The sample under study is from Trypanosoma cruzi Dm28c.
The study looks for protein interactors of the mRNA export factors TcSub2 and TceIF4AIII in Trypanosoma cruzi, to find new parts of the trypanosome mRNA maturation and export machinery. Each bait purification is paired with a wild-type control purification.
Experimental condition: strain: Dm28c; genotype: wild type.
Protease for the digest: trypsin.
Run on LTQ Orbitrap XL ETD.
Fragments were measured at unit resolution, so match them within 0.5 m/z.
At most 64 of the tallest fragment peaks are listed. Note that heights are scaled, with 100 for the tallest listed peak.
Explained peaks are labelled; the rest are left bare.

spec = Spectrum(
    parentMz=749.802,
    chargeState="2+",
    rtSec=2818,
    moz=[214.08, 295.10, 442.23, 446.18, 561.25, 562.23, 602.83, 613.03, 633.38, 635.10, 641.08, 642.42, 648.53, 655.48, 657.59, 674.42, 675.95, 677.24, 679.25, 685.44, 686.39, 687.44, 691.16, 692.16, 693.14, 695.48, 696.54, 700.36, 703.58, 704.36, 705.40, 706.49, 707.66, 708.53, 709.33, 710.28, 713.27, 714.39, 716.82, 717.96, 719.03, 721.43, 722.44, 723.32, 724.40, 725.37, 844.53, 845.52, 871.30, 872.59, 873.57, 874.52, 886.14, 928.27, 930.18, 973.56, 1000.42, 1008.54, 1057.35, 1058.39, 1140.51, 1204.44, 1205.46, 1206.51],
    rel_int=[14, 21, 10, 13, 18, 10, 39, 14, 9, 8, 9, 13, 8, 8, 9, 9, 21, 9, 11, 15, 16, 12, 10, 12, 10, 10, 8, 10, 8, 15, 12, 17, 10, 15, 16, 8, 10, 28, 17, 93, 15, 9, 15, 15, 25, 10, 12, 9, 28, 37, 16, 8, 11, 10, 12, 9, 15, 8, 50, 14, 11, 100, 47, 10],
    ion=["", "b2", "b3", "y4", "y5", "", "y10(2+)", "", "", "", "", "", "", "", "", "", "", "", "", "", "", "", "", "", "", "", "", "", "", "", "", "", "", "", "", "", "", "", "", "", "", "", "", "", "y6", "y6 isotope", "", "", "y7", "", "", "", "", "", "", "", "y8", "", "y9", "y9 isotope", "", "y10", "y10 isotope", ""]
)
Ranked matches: {"FM(ox)FGEM(ox)YDAEAR": "99%"}
PTMs: oxidation on M2 and oxidation on M6
Elemental formula: C65H91N15O22S2
Share of listed intensity explained: 35%
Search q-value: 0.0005
Protein: Nodulin-like domain-containing protein (TCDM_07728, V5BIB8)
Protein's organism: Trypanosoma cruzi
Neutral mass: 1497.589 Da